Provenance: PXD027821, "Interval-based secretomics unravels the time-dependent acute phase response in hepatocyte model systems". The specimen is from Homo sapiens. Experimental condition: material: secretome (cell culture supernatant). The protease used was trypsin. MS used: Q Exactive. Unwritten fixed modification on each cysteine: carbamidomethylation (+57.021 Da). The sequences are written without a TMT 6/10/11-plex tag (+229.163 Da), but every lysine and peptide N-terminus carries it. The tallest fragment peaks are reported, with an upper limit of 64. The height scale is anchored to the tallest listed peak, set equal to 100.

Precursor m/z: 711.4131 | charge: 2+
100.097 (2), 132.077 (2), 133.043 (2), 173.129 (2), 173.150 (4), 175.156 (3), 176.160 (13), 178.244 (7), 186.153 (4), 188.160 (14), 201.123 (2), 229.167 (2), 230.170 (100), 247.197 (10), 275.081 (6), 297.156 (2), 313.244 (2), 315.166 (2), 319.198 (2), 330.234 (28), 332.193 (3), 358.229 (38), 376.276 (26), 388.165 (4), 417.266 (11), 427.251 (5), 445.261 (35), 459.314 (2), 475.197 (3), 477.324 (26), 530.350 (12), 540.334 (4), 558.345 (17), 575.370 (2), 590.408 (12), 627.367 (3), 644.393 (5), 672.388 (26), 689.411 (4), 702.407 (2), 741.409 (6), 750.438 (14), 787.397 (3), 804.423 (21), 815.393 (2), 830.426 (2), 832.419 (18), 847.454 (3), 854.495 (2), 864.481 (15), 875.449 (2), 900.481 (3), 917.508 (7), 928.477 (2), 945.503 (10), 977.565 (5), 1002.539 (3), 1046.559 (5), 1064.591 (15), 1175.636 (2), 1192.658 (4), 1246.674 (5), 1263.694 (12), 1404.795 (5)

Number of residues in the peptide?
Residues: 8.

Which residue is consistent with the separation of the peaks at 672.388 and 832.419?
The gap is 160.031, which matches cysteine (C) with carbamidomethylation, residue mass 160.031.

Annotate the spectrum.
133.04	immonium C(cam)
173.13	int. SL-CO
201.12	int. SL
230.17	tag ion
275.08	int. NC
297.16	int. SLN-H2O
315.17	int. SLN
330.23	a1
358.23	b1
376.28	y1
388.17	int. LNC
417.27	a2
427.25	b2-H2O
445.26	b2
459.31	y2-H2O
475.20	int. SLNC
477.32	y2
530.35	a3
540.33	b3-H2O
558.35	b3
590.41	y3
644.39	a4
672.39	b4
702.41	precursor-H2O++
750.44	y4
804.42	a5
815.39	b5-NH3
832.42	b5
847.45	y5-NH3
864.48	y5
917.51	a6
928.48	b6-NH3
945.50	b6
977.57	y6
1046.56	b7
1064.59	y7

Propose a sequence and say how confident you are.
QSLNCLTK (secure)